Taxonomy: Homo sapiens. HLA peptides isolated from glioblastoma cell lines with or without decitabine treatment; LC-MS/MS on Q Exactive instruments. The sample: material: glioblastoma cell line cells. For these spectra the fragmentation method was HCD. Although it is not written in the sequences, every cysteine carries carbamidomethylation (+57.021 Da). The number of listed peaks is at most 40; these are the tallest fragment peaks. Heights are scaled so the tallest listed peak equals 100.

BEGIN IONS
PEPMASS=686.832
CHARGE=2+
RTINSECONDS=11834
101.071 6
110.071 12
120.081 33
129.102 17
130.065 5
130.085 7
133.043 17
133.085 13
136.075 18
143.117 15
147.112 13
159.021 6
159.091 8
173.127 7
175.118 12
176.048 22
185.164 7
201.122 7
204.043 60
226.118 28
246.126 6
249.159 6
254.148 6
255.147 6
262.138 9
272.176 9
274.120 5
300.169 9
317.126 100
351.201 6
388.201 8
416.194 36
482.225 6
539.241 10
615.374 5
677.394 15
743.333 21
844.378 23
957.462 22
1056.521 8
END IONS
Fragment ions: y1+ +K = 147.112, y2+ +D = 262.138, y4+ +GY = 482.225, y5+ +G = 539.241, y7+ +GF = 743.333, y8+ +T = 844.378, y9+ +L = 957.462, y10+ +V = 1056.521, b1+ +(carb)-C = 204.043, b2+ +L = 317.126, b3+ +V = 416.194, y1-H2O+ = 129.102, y1-NH3+ = 130.085, a1+ = 176.048, a3+ = 388.201, immonium F = 120.081, immonium C(cam) = 133.043, immonium Y = 136.075
Peptide candidates:
#1 (carb)-CLVLTGFGGYDK, 99%
Mods: carbamylation on the N-terminus | Formula: C61H93N15O19S | Calculated monoisotopic mass: 1371.6493 Da | Bond coverage: 9 of 11 | Protein: Synaptic vesicle membrane protein VAT-1 homolog (VAT1, Q99536)